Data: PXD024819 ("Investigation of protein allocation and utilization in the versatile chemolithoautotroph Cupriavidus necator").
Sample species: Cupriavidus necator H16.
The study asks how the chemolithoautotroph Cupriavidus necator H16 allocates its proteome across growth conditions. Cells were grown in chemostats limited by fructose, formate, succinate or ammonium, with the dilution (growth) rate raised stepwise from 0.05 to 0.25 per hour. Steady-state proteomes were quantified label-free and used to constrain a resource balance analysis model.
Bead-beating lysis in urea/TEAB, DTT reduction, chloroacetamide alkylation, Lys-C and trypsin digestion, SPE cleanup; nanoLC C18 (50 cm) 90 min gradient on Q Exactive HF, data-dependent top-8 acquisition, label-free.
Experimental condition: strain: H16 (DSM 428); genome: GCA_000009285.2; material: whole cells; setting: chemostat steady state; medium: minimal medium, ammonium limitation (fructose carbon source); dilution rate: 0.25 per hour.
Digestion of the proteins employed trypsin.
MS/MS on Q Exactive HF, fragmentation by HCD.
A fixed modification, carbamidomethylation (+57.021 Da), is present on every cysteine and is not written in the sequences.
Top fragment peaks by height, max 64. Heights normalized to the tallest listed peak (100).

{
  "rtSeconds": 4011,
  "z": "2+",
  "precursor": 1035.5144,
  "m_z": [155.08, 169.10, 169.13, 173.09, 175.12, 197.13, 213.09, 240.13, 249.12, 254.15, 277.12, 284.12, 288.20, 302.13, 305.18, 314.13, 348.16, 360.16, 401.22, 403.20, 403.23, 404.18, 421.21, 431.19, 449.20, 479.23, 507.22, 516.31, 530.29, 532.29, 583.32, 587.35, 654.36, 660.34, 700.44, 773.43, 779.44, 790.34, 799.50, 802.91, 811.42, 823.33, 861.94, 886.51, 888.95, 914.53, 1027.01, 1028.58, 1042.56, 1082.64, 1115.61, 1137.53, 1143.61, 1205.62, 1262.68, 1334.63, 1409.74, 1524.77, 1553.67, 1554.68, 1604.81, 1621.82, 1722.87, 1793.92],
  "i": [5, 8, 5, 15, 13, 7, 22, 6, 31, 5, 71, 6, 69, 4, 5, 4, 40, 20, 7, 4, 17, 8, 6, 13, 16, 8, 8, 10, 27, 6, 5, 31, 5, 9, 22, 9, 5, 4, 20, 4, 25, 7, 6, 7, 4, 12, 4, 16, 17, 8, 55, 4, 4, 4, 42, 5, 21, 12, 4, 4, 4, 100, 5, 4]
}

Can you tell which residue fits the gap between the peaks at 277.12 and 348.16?
Spacing 71.04 -> alanine (A), residue mass 71.04.

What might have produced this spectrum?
{"FEATPDFFSNDVIALDLR": "99%"}

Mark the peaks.
y1 (175.12) | y2 (288.20) | y3 (403.23) | y4 (516.31) | y5 (587.35) | y6 (700.44) | y7 (799.50) | y8 (914.53) | y9 (1028.58) | y10 (1115.61) | y11 (1262.68) | y12 (1409.74) | y13 (1524.77) | y14 (1621.82) | y14++ (811.42) | y15 (1722.87) | y15++ (861.94) | y16 (1793.92) | b2 (277.12) | b3 (348.16) | b4 (449.20) | y14-NH3 (1604.81) | y14-NH3++ (802.91) | b4-H2O (431.19) | b7-H2O (790.34) | a2 (249.12) | a4 (421.21) | int(AT-H2O) (155.08) | int(AT) (173.09) | int(PD) (213.09) | int(EAT-H2O) (284.12) | int(EAT) (302.13) | int(TPD) (314.13) | int(PDF) (360.16) | int(PDFF) (507.22)

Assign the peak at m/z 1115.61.
For m/z 1115.61, the assignment is y10: the last 10 residues (SNDVIALDLR), charge 1+.